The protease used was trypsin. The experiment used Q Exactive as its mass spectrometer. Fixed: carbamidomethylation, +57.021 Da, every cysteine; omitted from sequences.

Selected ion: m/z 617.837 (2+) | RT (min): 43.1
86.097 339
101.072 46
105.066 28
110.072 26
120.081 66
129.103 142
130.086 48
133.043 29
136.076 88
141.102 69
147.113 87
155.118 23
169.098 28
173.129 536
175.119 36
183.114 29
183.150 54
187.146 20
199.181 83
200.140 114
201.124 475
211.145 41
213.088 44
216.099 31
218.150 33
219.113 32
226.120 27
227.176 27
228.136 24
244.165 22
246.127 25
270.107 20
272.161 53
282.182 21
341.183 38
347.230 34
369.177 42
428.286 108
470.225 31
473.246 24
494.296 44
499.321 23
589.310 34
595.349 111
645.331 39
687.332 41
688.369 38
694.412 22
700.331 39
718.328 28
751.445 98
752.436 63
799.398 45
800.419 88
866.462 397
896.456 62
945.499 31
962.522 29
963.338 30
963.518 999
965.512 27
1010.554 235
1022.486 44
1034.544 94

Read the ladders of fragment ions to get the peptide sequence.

Neutral mass 1233.659 Da (precursor m/z 617.837, 2+).

y series, reading in from the C-terminus, initial value water plus a proton (19.018):
y1 147.113: +128.095 = K
y3 347.230: +200.117 = maybe L/I + S, or T + V; order not shown
y4 494.296: +147.066 = F
y5 595.349: +101.053 = T
y6 694.412: +99.063 = V
y7 751.445: +57.033 = G
y8 866.462: +115.017 = perhaps D
y9 963.518: +97.056 = P
y10 1034.544: +71.026 = A
The last y ion falls 200.12 short of MH+, which corresponds to maybe L/I + S, or T + V; order not shown

Reading from the N-terminal end, the b series starts at a proton (1.007):
b2 201.124: +200.117 = maybe L/I + S, or T + V; order not shown
b3 272.161: +71.037 = A

These steps get as far as [200.117 Da]AP[115.017 Da]GVTF[200.117 Da]K, leaving the gaps open.

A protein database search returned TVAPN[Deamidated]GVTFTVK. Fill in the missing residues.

TV accounts for the 200.117 gap (calc. 200.116).
N[Deamidated] accounts for the 115.017 gap (calc. 115.027).
TV accounts for the 200.117 gap (calc. 200.116).
Calculated mass 1233.661 Da; observed 1233.659 Da.

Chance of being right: 99%
Peak labels: 120.081: imm F, 129.103: y1-H2O, 130.086: y1-NH3, 141.102: internal-AP-CO, 147.113: y1, 169.098: internal-AP, 173.129: a2, 183.114: b2-H2O, 201.124: b2, 213.088: internal-PN[Deamidated], 244.165: a3, 270.107: internal-PN[Deamidated]G, 272.161: b3, 347.230: y3, 369.177: internal-PN[Deamidated]GV, 470.225: internal-PN[Deamidated]GVT, 494.296: y4, 595.349: y5, 694.412: y6, 751.445: y7, 866.462: y8, 945.499: y9-H2O, 963.518: y9, 1034.544: y10